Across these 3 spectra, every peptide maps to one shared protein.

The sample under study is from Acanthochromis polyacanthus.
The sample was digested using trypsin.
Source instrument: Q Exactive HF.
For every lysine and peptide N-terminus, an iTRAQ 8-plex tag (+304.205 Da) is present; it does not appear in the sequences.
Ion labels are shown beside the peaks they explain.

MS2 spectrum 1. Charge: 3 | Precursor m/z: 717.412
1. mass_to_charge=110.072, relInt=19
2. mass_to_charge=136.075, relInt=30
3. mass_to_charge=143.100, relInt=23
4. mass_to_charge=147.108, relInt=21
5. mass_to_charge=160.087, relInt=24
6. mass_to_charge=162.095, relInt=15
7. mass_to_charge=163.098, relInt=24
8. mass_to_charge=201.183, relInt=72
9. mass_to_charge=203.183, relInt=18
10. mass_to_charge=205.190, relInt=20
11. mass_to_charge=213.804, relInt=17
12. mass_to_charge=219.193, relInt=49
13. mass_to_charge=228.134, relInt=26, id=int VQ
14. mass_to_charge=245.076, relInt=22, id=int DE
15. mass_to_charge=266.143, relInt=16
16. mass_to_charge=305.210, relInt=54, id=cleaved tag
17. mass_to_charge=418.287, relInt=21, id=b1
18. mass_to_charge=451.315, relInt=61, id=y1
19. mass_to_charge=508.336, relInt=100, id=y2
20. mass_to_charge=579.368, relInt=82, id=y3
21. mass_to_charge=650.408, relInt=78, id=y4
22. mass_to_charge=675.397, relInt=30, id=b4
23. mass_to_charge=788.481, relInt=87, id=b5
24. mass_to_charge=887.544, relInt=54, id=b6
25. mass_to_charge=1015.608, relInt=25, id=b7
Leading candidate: IADAIVQAADEVAAGK [0.99]

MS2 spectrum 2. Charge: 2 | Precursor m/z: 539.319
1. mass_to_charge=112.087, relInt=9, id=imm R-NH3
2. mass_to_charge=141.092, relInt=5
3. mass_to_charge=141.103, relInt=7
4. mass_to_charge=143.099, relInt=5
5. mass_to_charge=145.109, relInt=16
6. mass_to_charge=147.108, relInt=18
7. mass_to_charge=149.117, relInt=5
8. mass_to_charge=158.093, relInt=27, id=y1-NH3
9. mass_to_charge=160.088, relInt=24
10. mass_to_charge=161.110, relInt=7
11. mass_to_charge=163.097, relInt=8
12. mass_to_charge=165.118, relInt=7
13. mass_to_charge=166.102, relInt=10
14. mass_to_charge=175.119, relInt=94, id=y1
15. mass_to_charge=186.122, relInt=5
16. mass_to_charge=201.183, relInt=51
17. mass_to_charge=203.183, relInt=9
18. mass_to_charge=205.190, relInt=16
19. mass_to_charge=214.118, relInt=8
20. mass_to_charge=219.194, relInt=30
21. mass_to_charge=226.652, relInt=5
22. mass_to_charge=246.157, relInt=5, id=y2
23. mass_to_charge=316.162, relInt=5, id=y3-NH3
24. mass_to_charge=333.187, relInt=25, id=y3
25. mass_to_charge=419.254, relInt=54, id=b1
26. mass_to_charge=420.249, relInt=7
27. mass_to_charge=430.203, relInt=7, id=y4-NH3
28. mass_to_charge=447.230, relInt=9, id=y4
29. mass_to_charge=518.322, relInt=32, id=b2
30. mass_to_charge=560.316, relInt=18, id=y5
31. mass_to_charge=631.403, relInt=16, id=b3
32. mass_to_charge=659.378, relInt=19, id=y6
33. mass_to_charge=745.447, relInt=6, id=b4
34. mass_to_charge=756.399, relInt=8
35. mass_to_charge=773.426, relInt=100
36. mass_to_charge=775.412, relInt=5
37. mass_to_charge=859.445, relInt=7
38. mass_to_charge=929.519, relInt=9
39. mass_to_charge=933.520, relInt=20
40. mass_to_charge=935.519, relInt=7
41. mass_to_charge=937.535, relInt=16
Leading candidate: NVLNSAR [0.99]

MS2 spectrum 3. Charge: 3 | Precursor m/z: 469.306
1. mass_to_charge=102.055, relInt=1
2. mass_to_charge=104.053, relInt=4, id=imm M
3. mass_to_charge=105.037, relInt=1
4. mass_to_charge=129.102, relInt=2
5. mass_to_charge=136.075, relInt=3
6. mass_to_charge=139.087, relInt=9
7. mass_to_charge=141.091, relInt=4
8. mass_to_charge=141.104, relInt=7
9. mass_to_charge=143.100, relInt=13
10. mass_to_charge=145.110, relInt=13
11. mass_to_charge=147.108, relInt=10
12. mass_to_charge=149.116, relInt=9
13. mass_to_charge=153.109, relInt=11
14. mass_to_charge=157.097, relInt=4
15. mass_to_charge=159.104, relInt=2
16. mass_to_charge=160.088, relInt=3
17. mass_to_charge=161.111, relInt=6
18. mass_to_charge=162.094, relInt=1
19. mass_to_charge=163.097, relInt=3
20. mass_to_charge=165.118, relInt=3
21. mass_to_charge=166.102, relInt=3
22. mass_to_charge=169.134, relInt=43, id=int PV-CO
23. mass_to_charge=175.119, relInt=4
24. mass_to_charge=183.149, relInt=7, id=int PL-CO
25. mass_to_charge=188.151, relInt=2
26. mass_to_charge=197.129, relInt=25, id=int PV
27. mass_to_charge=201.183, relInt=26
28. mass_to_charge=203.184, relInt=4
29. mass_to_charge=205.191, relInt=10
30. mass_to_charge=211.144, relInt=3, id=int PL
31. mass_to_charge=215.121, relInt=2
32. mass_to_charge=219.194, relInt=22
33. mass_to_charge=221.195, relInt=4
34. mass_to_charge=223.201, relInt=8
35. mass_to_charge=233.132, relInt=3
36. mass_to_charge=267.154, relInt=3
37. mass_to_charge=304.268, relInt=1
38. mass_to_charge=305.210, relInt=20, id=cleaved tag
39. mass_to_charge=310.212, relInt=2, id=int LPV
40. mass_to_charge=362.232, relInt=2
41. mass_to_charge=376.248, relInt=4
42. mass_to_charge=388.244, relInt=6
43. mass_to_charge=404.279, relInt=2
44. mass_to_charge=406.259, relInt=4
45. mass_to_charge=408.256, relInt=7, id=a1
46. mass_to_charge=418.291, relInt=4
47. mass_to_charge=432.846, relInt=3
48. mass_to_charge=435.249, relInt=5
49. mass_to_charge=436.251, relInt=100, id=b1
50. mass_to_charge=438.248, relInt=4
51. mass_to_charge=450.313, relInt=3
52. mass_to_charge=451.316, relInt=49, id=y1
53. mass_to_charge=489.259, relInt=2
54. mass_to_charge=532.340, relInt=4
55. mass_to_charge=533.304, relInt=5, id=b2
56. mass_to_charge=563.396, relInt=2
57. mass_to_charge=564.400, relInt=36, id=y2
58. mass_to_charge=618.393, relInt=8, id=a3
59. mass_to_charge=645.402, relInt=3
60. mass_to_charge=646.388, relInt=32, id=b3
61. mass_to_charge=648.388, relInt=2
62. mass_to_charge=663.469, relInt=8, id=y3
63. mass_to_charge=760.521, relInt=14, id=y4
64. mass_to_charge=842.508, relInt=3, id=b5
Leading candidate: MPLPVIK [0.99]

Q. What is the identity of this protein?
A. Fumarate hydratase, mitochondrial (FH, A0A3Q1FPX0).

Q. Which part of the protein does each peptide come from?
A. MPLPVIK (44-50), IADAIVQAADEVAAGK (72-87), NVLNSAR (371-377).

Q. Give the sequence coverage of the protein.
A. Sequence coverage is 6% (30 of 466 residues).